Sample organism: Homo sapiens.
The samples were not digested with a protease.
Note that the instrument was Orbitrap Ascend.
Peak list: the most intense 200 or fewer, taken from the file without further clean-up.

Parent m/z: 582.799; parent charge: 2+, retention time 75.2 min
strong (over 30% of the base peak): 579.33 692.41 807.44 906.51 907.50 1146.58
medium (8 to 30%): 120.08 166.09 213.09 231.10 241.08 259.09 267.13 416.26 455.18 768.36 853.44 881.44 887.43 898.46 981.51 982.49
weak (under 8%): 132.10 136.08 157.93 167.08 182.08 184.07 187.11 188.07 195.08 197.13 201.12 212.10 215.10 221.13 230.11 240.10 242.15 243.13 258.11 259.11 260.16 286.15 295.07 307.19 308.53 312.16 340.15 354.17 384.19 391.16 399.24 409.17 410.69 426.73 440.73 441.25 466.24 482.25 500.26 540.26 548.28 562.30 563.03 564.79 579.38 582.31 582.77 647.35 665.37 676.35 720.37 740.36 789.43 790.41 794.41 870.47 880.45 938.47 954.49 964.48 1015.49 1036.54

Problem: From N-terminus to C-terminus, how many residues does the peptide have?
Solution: It has 9 residues.

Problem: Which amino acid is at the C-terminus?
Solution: Leucine or isoleucine (L/I)

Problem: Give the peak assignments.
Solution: 132.10 -> y1, 136.08 -> imm(Y), 187.11 -> internal VD-CO, 215.10 -> internal VD, 231.10 -> a2, 241.08 -> b2-H2O, 242.15 -> y2-H2O, 243.13 -> y2-NH3, 259.09 -> b2, 260.16 -> y2, 340.15 -> b3-H2O, 399.24 -> y3-NH3, 416.26 -> y3, 455.18 -> b4-H2O, 548.28 -> internal DLYR, 562.30 -> y4-NH3, 579.33 -> y4, 692.41 -> y5, 789.43 -> y6-H2O, 790.41 -> y6-NH3, 807.44 -> y6, 887.43 -> b7-H2O, 906.51 -> y7, 1015.49 -> b8-H2O

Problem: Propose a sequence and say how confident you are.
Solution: EEVDLYRQL, probability 99%